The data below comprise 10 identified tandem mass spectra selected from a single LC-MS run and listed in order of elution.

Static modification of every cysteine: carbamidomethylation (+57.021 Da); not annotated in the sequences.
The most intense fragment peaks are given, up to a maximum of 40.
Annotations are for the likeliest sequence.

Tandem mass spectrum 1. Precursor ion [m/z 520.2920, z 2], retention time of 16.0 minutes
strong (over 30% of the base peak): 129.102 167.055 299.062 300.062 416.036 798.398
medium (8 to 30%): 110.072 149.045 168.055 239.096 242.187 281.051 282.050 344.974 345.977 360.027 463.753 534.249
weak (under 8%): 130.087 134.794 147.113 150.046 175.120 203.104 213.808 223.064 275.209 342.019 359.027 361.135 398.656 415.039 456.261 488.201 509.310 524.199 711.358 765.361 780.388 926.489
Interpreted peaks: 147.11 = y(1), 275.21 = y(2), 509.31 = y(4), 711.36 = y(6), 798.40 = y(7), 926.49 = y(8), 463.75 = y(8)^2, 242.19 = b(2), 129.10 = y(1)-H2O, 130.09 = y(1)-NH3, 780.39 = y(7)-H2O
Peptide: LKSSDAYKK (0.99)

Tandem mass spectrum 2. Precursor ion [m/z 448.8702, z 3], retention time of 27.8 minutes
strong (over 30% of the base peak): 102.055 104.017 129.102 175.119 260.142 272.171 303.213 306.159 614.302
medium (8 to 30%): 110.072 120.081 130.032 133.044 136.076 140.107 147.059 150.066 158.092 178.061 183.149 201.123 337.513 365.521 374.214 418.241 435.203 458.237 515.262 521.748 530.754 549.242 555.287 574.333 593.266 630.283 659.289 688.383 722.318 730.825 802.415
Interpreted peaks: 175.12 = y(1), 458.24 = y(4), 555.29 = y(5), 515.26 = b(5), 630.28 = b(6), 158.09 = y(1)-NH3, 102.06 = E immonium, 133.04 = C(cam) immonium
Peptide: RGDSVDCPPEGR (0.90)

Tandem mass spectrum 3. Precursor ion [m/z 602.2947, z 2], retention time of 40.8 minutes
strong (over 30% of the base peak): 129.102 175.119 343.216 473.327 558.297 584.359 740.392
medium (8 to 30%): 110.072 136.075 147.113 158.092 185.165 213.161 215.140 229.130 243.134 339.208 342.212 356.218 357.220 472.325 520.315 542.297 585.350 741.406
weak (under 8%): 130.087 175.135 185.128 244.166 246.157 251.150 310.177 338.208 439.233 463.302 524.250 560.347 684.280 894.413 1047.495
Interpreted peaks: 147.11 = y(1), 310.18 = y(2), 520.32 = y(4), 1047.50 = y(8), 524.25 = y(8)^2, 684.28 = b(6), 894.41 = b(8), 130.09 = y(1)-NH3, 129.10 = a(2), 110.07 = H immonium, 136.08 = Y immonium
Peptide: GVTCHEPLYK (0.90)

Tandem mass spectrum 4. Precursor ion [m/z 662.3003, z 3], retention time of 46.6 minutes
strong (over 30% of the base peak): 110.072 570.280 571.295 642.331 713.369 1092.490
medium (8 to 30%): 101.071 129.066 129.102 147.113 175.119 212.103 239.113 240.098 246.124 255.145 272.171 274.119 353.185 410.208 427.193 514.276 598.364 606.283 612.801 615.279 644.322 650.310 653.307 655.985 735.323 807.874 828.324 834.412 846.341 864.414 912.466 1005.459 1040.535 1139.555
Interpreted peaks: 175.12 = y(1), 272.17 = y(2), 514.28 = y(5), 571.30 = y(6), 642.33 = y(7), 713.37 = y(8), 1139.56 = y(13), 570.28 = y(13)^2, 274.12 = b(2), 846.34 = b(9), 255.15 = y(2)-NH3, 828.32 = b(9)-H2O, 246.12 = a(2), 129.07 = internal AG, 212.10 = internal PGG, 427.19 = internal PGGSQ, 101.07 = Q immonium
Peptide: SWGSGGGQEPGGSQAAGGGQPR (0.90)

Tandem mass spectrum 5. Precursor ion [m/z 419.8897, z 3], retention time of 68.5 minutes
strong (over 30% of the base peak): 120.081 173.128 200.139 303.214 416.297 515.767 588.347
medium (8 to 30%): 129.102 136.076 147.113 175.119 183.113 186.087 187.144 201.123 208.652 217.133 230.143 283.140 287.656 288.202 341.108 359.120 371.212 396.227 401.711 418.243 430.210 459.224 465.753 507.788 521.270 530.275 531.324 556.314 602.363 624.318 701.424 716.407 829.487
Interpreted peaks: 175.12 = y(1), 230.14 = y(3)^2, 287.66 = y(4)^2, 401.71 = y(6)^2, 459.22 = y(7)^2, 515.77 = y(8)^2, 200.14 = a(2), 359.12 = internal DDQ
Peptide: NLIDLDDQRR (0.99)
Likely co-fragmented peptide: FPGQLNADLRK (3+, m/z 420.23): 147.11 = y(1), 303.21 = y(2), 416.30 = y(3), 430.21 = b(4), 531.32 = y(4), 602.36 = y(5), 716.41 = y(6), 829.49 = y(7)

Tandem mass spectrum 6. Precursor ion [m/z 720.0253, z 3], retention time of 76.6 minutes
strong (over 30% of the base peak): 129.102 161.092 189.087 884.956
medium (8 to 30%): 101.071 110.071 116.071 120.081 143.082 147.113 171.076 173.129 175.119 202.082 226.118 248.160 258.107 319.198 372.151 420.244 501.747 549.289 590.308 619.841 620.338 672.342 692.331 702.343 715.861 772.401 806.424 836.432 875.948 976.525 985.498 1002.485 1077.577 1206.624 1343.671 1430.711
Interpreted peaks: 147.11 = y(1), 248.16 = y(2), 319.20 = y(3), 420.24 = y(4), 549.29 = y(5), 806.42 = y(8), 976.53 = y(10), 1077.58 = y(11), 1206.62 = y(12), 1343.67 = y(13), 672.34 = y(13)^2, 1430.71 = y(14), 715.86 = y(14)^2, 772.40 = y(15)^2, 836.43 = y(17)^2, 884.96 = y(18)^2, 985.50 = y(20)^2, 189.09 = b(2), 129.10 = y(1)-H2O, 116.07 = y(2)-NH3^2, 875.95 = y(18)-H2O^2, 171.08 = b(2)-H2O, 258.11 = b(3)-H2O, 372.15 = b(4)-H2O, 161.09 = a(2), 202.08 = internal SN, 226.12 = internal PGA, 110.07 = H immonium
Peptide: TSSNPGALSHETGLSGLETATK (0.99)

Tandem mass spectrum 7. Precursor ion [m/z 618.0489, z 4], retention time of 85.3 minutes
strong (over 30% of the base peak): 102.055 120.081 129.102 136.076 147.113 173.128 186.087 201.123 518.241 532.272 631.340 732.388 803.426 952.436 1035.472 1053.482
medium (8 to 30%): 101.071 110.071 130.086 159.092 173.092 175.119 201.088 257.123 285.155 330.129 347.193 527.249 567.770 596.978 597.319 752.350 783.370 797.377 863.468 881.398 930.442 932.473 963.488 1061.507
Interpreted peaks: 147.11 = y(1), 347.19 = y(3), 532.27 = y(5), 631.34 = y(6), 732.39 = y(7), 803.43 = y(8), 932.47 = y(9), 1061.51 = y(10), 201.12 = b(2), 752.35 = b(7), 881.40 = b(8), 952.44 = b(9), 1053.48 = b(10), 527.25 = b(10)^2, 129.10 = y(1)-H2O, 130.09 = y(1)-NH3, 1035.47 = b(10)-H2O, 518.24 = b(10)-H2O^2, 567.77 = b(11)-H2O^2, 173.13 = a(2), 173.09 = internal AT, 186.09 = internal GQ, 201.09 = internal AE, 257.12 = internal GQA, 285.16 = internal VGQ, 330.13 = internal AEE, 101.07 = Q immonium, 102.06 = E immonium, 110.07 = H immonium
Peptide: VTVDHAEEATVGQAEEATVGQAEK (0.99)

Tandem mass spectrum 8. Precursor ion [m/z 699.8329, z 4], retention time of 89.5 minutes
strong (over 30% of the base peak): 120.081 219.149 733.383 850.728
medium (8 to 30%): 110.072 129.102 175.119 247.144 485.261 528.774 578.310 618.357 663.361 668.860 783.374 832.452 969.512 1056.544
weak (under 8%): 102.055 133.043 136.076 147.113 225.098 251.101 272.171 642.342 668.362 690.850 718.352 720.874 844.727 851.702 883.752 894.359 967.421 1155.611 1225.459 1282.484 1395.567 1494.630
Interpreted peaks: 175.12 = y(1), 618.36 = y(6), 733.38 = y(7), 832.45 = y(8), 969.51 = y(9), 485.26 = y(9)^2, 1056.54 = y(10), 528.77 = y(10)^2, 1155.61 = y(11), 578.31 = y(11)^2, 663.36 = y(13)^2, 720.87 = y(14)^2, 783.37 = y(21)^3, 850.73 = y(23)^3, 883.75 = y(24)^3, 247.14 = b(2), 219.15 = a(2), 225.10 = internal SH, 102.06 = E immonium, 110.07 = H immonium, 120.08 = F immonium, 136.08 = Y immonium
Peptide: FVSDERYNESEDGLVSHVDGSVISR (0.99)

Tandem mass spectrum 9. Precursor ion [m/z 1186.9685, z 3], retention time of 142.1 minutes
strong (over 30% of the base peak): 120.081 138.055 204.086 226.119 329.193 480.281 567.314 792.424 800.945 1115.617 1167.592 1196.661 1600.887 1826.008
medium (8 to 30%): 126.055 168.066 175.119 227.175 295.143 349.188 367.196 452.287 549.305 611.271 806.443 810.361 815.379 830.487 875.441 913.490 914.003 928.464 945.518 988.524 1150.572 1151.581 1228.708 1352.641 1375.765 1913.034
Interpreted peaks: 175.12 = y(1), 329.19 = y(3), 830.49 = y(7), 945.52 = y(8), 1115.62 = y(10), 1228.71 = y(11), 1375.77 = y(12), 1600.89 = y(15), 800.95 = y(15)^2, 1826.01 = y(17), 913.49 = y(17)^2, 1913.03 = y(18), 1196.66 = y(23)^2, 227.18 = b(2), 928.46 = b(8), 1167.59 = b(11), 549.31 = y(10)-H2O^2, 792.42 = y(15)-NH3^2, 1150.57 = b(11)-NH3, 226.12 = internal PQ, 367.20 = internal APPT, 480.28 = internal PPTAI, 567.31 = internal PPTAIS, 120.08 = F immonium, 1151.58 = b(11)-NH3 M+1
Peptide: LLLQDSEEPAAPPTAISPQPGAFLGLDQFLLGPR (0.90)

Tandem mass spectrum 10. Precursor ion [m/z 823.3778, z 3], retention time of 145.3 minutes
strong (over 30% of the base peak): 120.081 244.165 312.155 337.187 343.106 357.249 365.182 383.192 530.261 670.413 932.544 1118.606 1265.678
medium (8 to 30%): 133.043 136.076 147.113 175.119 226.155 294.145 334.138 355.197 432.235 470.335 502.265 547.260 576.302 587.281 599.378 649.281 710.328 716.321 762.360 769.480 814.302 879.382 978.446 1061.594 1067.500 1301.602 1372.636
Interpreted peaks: 175.12 = y(1), 432.24 = y(3), 547.26 = y(4), 710.33 = y(5), 343.11 = b(3), 814.30 = b(7), 120.08 = F immonium, 133.04 = C(cam) immonium, 136.08 = Y immonium
Peptide: [-17.0265]-QACLDQDAVIASFDQLYDAWR (0.90)

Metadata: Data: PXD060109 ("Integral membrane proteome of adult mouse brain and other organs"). Sample origin: Mus musculus. The sample: genotype: wild type; material: forebrain; extract: integral membrane fraction (carbonate-extracted); time: adult. Digestion of the proteins employed trypsin.